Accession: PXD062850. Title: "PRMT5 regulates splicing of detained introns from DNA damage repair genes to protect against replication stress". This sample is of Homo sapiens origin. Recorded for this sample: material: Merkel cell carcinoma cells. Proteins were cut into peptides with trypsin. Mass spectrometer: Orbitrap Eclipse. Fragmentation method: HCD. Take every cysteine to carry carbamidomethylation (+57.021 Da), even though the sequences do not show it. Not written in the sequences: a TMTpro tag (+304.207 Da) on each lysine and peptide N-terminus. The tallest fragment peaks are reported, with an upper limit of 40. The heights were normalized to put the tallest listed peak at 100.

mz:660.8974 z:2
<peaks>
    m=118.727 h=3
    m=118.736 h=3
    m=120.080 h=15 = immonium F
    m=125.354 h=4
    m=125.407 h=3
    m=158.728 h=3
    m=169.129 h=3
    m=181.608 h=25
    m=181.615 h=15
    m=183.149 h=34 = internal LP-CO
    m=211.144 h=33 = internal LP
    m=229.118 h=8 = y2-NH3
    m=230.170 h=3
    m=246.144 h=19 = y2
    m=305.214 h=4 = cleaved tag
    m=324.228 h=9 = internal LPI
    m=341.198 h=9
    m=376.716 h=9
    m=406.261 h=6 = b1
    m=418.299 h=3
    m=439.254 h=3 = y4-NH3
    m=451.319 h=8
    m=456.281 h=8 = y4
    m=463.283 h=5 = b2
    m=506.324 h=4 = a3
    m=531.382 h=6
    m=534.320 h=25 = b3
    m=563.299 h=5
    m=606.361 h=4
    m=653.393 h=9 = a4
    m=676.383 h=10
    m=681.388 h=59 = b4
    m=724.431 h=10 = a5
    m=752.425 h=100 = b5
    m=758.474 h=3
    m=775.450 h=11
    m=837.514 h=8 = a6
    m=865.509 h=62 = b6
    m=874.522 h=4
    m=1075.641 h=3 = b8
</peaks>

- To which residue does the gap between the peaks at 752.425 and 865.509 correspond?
  The gap comes to 113.084. The residue that fits is leucine or isoleucine (L/I), residue mass 113.084.

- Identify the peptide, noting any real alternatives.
  1. TGAFALPILN, probability 99%

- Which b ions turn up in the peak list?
  b1, b2, b3, b4, b5, b6 and b8.